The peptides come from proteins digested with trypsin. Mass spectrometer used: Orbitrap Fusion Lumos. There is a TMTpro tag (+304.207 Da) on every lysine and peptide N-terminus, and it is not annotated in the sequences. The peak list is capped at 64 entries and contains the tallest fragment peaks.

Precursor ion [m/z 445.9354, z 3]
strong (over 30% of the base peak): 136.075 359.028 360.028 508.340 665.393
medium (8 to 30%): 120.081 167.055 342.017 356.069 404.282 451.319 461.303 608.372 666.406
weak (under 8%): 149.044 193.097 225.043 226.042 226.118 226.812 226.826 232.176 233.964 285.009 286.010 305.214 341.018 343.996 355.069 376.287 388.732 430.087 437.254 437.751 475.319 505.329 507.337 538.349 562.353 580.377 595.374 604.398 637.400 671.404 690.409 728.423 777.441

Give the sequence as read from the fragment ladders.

A neutral mass of 1334.784 Da follows from the precursor at m/z 445.9354 with charge 3+.

The y series goes from the C-terminus, and its starting value is water plus a proton (19.018):
y1 451.319: +432.301 = K(+304.21)
y2 508.340: +57.021 = G
y3 671.404: +163.064 = Y
y4 728.423: +57.019 = G
Subtracting the last y ion from MH+: 607.37 = a gap that may be F + R, after taking off the terminal +304.21 (this step gives no order)

From the N-terminus, the b series, with one proton (1.007) as its origin:
b1 404.282: +403.275 = V with the terminal +304.21
b2 461.303: +57.021 = G
b3 608.372: +147.069 = F
b4 665.393: +57.021 = G
End of the b ladder to MH+ - H2O: 652.39 = a gap of unknown composition

The matched peptide reads VGFGYGK and has a calculated mass of 1334.784 Da.

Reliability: 99%
Peak annotations:
120.081 → Imm-F
136.075 → Imm-Y
305.214 → whole tag
376.287 → a1
404.282 → b1
451.319 → y1
461.303 → b2
508.340 → y2
580.377 → a3
608.372 → b3
637.400 → a4
665.393 → b4
671.404 → y3
728.423 → y4